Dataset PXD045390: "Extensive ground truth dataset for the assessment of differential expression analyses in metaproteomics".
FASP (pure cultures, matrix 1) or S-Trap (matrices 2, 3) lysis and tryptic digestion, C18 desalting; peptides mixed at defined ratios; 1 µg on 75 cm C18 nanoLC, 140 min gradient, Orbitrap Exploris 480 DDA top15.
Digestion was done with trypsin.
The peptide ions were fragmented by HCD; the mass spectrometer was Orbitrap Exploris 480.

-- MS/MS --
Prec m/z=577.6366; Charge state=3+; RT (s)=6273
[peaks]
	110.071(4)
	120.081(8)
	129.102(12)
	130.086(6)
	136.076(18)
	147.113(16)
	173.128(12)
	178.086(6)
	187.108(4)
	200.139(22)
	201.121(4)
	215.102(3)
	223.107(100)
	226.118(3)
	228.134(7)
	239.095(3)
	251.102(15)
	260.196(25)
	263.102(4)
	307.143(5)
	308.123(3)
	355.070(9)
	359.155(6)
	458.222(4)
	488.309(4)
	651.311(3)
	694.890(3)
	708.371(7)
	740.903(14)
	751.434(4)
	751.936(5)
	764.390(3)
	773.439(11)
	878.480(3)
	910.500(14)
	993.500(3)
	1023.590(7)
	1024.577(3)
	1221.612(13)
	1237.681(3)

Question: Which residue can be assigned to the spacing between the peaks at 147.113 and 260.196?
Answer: The match is leucine or isoleucine (L/I): gap 113.083, residue mass 113.084.

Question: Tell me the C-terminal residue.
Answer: Lysine, symbol K.

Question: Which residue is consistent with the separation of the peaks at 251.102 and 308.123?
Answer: The interval measures 57.021 and matches glycine (G), residue mass 57.021.

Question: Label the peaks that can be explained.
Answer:
147.113  y1 +K
260.196  y2 +I
488.309  y4 +LD
773.439  y7 +GID
910.500  y8 +H
1023.590  y9 +L
1237.681  y11 +DV
740.903  y14^2 +GSV
251.102  b2 +SY
308.123  b3 +G
129.102  y1-H2O
130.086  y1-NH3
223.107  a2
187.108  SV internal
215.102  VD internal
359.155  GSVD internal
110.071  imm(H)
136.076  imm(Y)

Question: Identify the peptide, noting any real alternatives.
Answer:
  SYGSVDVLHGIDLDIK 0.99

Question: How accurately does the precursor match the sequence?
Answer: By calculation the m/z is 577.6368, which means an error of -0.4 ppm.

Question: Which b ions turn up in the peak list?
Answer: b2 and b3.